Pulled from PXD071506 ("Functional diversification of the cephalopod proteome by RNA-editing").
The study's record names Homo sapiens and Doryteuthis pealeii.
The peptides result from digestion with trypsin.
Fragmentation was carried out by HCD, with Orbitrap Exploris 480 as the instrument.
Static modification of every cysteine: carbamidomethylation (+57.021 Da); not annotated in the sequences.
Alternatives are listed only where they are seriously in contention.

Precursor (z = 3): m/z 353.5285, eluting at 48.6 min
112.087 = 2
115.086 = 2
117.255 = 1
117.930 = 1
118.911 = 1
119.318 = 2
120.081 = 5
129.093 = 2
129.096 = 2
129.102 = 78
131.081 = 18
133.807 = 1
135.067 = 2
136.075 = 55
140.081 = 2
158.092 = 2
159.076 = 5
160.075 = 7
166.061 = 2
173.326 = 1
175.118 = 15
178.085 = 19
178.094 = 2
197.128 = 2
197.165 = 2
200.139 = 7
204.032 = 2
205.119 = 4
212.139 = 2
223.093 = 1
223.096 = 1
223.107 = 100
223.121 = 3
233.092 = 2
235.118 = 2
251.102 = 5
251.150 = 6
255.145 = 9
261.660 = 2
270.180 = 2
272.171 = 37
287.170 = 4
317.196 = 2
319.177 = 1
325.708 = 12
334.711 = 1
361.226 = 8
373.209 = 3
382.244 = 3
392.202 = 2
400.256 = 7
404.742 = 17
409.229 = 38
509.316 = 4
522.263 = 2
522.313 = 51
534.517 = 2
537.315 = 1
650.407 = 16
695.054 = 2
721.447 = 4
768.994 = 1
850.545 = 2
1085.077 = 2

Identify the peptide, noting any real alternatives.
SYSAKIHPR, almost certain

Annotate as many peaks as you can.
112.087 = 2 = imm(R-NH3)
115.086 = 2 = n/a
117.255 = 1 = n/a
117.930 = 1 = n/a
118.911 = 1 = n/a
119.318 = 2 = n/a
120.081 = 5 = n/a
129.093 = 2 = n/a
129.096 = 2 = n/a
129.102 = 78 = n/a
131.081 = 18 = SA-CO internal
133.807 = 1 = n/a
135.067 = 2 = n/a
136.075 = 55 = imm(Y)
140.081 = 2 = n/a
158.092 = 2 = y1-NH3
159.076 = 5 = SA internal
160.075 = 7 = n/a
166.061 = 2 = n/a
173.326 = 1 = n/a
175.118 = 15 = y1
178.085 = 19 = n/a
178.094 = 2 = n/a
197.128 = 2 = n/a
197.165 = 2 = n/a
200.139 = 7 = AK internal
204.032 = 2 = n/a
205.119 = 4 = y3^2
212.139 = 2 = n/a
223.093 = 1 = n/a
223.096 = 1 = n/a
223.107 = 100 = a2
223.121 = 3 = n/a
233.092 = 2 = b2-H2O
235.118 = 2 = HP internal
251.102 = 5 = b2
251.150 = 6 = IH internal
255.145 = 9 = y2-NH3
261.660 = 2 = y4^2
270.180 = 2 = n/a
272.171 = 37 = y2
287.170 = 4 = SAK internal
317.196 = 2 = y5-NH3^2
319.177 = 1 = n/a
325.708 = 12 = y5^2
334.711 = 1 = n/a
361.226 = 8 = y6^2
373.209 = 3 = n/a
382.244 = 3 = n/a
392.202 = 2 = y3-NH3
400.256 = 7 = SAKI internal
404.742 = 17 = y7^2
409.229 = 38 = y3
509.316 = 4 = n/a
522.263 = 2 = n/a
522.313 = 51 = y4
534.517 = 2 = n/a
537.315 = 1 = n/a
650.407 = 16 = y5
695.054 = 2 = n/a
721.447 = 4 = y6
768.994 = 1 = n/a
850.545 = 2 = n/a
1085.077 = 2 = n/a